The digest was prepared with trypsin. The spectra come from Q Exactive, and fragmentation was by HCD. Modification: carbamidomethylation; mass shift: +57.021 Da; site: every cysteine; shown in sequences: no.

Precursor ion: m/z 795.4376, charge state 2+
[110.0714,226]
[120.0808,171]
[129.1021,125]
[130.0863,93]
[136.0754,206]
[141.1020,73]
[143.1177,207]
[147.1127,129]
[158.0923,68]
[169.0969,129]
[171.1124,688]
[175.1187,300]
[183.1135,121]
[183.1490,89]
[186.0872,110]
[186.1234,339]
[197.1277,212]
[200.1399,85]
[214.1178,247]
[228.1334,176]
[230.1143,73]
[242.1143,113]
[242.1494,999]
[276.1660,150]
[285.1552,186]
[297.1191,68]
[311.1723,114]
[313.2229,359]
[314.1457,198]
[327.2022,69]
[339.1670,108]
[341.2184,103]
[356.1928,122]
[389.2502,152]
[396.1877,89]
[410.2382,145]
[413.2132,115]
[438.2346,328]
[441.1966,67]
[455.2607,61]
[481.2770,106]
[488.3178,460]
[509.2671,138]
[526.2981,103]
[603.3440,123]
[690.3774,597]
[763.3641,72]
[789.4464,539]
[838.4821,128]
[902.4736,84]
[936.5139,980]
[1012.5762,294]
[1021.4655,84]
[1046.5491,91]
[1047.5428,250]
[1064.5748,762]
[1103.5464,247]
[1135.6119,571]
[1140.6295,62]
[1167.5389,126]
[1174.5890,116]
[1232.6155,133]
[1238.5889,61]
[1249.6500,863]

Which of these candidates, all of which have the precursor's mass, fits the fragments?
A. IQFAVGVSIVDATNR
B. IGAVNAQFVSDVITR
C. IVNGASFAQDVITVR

Option: B; peptide: IGAVNAQFVSDVITR.

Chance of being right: 99%
Identified fragments: 175.1187 y1 | 276.1660 y2 | 389.2502 y3 | 488.3178 y4 | 603.3440 y5 | 690.3774 y6 | 789.4464 y7 | 936.5139 y8 | 1064.5748 y9 | 1135.6119 y10 | 1249.6500 y11 | 171.1124 b2 | 242.1494 b3 | 341.2184 b4 | 455.2607 b5 | 526.2981 b6 | 158.0923 y1-NH3 | 1047.5428 y9-NH3 | 1232.6155 y11-NH3 | 438.2346 b5-NH3 | 509.2671 b6-NH3 | 143.1177 a2 | 313.2229 a4 | 186.0872 internal-NA | 186.1234 internal-VN-CO | 214.1178 internal-VN | 228.1334 internal-GAV | 285.1552 internal-AVN | 314.1457 internal-NAQ | 356.1928 internal-AVNA | 413.2132 internal-VNAQ | 120.0808 imm(F)